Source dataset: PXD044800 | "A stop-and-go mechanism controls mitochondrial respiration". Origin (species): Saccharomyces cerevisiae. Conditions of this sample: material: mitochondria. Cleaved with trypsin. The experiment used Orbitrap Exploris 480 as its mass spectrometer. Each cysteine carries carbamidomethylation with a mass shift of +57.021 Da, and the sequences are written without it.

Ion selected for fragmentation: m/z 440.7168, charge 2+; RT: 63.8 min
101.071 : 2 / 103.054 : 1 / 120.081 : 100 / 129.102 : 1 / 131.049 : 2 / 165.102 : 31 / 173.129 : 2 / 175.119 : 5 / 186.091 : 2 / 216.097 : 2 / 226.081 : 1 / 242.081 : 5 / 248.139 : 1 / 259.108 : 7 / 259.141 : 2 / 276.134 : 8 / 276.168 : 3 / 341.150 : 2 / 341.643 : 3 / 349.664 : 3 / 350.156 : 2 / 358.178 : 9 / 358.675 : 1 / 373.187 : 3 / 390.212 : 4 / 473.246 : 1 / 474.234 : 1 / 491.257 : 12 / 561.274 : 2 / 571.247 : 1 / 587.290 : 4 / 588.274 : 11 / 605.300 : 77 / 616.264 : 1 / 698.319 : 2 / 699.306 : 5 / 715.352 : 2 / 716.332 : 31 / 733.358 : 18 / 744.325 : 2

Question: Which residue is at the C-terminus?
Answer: R = arginine.

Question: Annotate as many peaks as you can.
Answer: 175.119 y1, 276.168 y2, 390.212 y3, 491.257 y4, 605.300 y5, 733.358 y6, 276.134 b2, 259.141 y2-NH3, 373.187 y3-NH3, 473.246 y4-H2O, 474.234 y4-NH3, 587.290 y5-H2O, 588.274 y5-NH3, 715.352 y6-H2O, 716.332 y6-NH3, 358.178 y6-H2O++, 259.108 b2-NH3, 248.139 a2, 216.097 internal NT, 101.071 imm Q, 120.081 imm F

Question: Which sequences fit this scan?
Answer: FQNTNTR (prob. 99%)

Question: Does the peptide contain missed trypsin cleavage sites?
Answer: The peptide contains none.